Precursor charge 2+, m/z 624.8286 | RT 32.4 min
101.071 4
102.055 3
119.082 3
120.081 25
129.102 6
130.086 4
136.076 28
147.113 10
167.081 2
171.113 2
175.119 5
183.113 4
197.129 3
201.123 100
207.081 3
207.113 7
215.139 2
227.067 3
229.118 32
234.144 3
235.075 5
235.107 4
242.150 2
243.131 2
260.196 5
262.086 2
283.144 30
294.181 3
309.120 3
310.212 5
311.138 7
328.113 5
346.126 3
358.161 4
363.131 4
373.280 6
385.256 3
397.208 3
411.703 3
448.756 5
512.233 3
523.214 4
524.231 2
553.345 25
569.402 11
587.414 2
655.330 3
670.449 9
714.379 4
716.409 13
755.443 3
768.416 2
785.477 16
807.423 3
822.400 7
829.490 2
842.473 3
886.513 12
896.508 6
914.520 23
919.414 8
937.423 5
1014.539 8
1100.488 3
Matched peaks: 101.071 imm. Q, 136.076 imm. Y, 175.119 y1, 207.081 a2, 235.075 b2, 363.131 b3, 385.256 y3, 553.345 y5, 716.409 y6, 829.490 y7, 886.513 y8
First choice: M(+15.99)SQGLYPAPLR
Estimated confidence: fairly high
Modified residues: oxidation on M1
Chemical formula: C55H89N15O16S
Calculated mass: 1247.6332 Da
Matched intensity: 19%
Cleavages seen: 7 of 10
Protein: Trifunctional enzyme subunit alpha, mitochondrial (PSYICH_LOCUS4018, A0A9P0CMP8)
Protein positions: 288-298
Observed mass: 1247.643 Da

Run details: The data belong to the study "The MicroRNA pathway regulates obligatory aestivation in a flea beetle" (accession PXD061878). The sample material stems from Psylliodes chrysocephalus. Sample conditions: material: whole body, adult females (pool of 4). Digestion enzyme: trypsin. Recorded with HCD fragmentation (instrument: Q Exactive).